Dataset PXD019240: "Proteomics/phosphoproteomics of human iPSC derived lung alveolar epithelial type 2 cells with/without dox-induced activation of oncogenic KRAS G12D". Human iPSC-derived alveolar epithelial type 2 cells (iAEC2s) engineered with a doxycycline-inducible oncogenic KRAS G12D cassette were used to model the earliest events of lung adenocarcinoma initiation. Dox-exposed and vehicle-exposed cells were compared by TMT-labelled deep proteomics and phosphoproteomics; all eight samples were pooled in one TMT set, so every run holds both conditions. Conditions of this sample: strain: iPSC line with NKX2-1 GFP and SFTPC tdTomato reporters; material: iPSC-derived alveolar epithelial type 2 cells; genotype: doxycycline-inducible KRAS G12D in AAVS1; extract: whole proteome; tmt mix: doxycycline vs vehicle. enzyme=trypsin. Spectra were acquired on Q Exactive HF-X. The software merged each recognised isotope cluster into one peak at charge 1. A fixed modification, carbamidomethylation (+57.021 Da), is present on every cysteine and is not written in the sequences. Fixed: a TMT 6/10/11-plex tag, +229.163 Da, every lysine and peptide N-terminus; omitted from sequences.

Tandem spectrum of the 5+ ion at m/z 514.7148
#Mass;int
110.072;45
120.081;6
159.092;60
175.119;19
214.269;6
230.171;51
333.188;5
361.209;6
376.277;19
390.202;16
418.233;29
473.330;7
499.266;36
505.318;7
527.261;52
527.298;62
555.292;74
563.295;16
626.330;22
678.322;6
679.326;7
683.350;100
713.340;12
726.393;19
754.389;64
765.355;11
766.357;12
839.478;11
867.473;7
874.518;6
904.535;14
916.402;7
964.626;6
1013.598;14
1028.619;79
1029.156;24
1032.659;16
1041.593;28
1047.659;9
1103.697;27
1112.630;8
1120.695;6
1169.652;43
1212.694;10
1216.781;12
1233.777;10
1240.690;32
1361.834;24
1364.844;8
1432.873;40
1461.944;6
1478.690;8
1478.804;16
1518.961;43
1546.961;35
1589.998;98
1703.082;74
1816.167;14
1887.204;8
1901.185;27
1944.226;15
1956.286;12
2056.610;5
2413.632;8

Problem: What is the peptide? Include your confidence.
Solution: MGHAGAIIAGGKGGAKEK, probability 99%

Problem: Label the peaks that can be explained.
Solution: 683.350 = b(5), 1589.998 = y(10), 555.292 = b(3), 1703.082 = y(11), 754.389 = b(6), 527.298 = a(3), 230.171 = whole tag, 110.072 = imm H, 1518.961 = y(9), 418.233 = b(2), 626.330 = b(4), 726.393 = a(6), 376.277 = y(1), 1944.226 = y(14), 1816.167 = y(12), 839.478 = a(7), 1047.659 = y(6), 1887.204 = y(13), 867.473 = b(7), 505.318 = y(2), 1461.944 = y(8), 361.209 = b(1)

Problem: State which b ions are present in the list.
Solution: b1, b2, b3, b4, b5, b6 and b7.

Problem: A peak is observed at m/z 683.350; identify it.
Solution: That's b(5) at m/z 683.350, in other words the first 5 residues (MGHAG), charge 1+.

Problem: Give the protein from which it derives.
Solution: Succinate--CoA ligase [ADP/GDP-forming] subunit alpha, mitochondrial (SUCLG1, P53597), residues 297 to 314.

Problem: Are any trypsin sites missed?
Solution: The number of missed sites is 2: after K12 and K16.